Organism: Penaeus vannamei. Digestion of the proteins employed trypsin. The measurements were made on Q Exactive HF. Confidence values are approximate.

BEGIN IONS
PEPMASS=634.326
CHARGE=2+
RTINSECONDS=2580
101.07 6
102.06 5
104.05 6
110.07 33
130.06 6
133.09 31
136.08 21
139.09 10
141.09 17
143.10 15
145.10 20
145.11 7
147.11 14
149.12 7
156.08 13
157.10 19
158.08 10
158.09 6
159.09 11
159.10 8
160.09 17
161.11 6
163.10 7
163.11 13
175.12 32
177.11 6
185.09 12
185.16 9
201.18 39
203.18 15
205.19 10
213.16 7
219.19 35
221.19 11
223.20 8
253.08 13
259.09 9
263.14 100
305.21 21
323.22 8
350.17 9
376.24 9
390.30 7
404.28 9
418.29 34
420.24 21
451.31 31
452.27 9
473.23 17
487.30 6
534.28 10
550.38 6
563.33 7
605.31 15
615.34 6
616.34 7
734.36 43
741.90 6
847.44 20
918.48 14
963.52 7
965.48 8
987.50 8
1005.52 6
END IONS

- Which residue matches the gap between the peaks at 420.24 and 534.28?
  The step is 114.04; asparagine (N) has residue mass 114.04 and matches it.

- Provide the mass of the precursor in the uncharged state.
  Evaluating 2 × (m/z − 1.00728) gives 1266.637 Da.

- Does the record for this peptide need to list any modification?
  Yes, it has an iTRAQ 8-plex tag on the N-terminus.

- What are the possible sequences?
  (itraq8)-DNAELASPF (confidence 0.99)

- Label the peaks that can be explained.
  102.06: E immonium; 263.14: y2; 350.17: y3; 420.24: b1; 534.28: b2; 605.31: b3; 734.36: b4; 847.44: b5; 918.48: b6; 987.50: b7-18; 1005.52: b7

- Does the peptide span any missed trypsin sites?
  It has none.

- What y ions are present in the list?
  y2 and y3.

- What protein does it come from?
  8-lipoxygenase (C7M84_000463, A0A423TWI3), residues 316 to 324.